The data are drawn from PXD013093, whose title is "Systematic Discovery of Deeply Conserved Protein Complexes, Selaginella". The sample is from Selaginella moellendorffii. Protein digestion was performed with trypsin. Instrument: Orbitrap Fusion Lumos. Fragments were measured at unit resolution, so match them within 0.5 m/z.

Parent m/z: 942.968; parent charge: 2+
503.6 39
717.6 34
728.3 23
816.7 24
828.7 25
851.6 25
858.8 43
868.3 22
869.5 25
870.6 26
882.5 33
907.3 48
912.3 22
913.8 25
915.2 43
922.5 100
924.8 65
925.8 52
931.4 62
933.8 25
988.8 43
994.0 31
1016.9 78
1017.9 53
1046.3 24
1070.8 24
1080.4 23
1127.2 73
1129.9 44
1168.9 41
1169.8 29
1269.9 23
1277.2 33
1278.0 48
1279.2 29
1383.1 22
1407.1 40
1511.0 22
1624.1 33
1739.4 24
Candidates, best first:
- DGSGYEFLAEVTLQLDK [near certain, 99%]
Modifications: none
Theoretical neutral mass: 1883.9153 Da
Share of listed intensity explained: 33%
Bond coverage: 8 of 16
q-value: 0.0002
Ion assignments:
503.6,y4
717.6,y6
816.7,y7
851.6,b8-18
869.5,b8
1016.9,y9
1017.9,y9 iso1
1129.9,y10
1168.9,b11
1169.8,b11 iso1
1269.9,b12
1383.1,b13
1511.0,b14
1624.1,b15